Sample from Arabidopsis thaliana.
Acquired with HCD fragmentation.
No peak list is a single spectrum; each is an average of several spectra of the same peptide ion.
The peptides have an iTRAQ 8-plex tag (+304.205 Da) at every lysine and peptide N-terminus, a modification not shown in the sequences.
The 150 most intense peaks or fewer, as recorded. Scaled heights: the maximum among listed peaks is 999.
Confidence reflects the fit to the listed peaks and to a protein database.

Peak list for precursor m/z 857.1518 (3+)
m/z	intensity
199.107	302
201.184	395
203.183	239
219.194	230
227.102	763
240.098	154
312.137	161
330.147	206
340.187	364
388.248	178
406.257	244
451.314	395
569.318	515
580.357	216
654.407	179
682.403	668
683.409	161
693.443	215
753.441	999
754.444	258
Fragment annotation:
internal TP: 199.107
internal PE: 227.102
internal PMT-H2O: 312.137
internal PMT: 330.147
internal PEL: 340.187
y4-NH3 2+: 388.248
b1: 406.257
y1: 451.314
b2: 569.318
y2: 580.357
a3: 654.407
b3: 682.403
b3 isotope: 683.409
y3: 693.443
b4: 753.441
b4 isotope: 754.444
Peptide call: TYIAPMTPELVEQVIEK (90%)
Monoisotopic mass: 2568.4334 Da; Cleavages seen: 7 of 16; Organism: Arabidopsis thaliana; Residues whose order the peaks leave open: P5-V14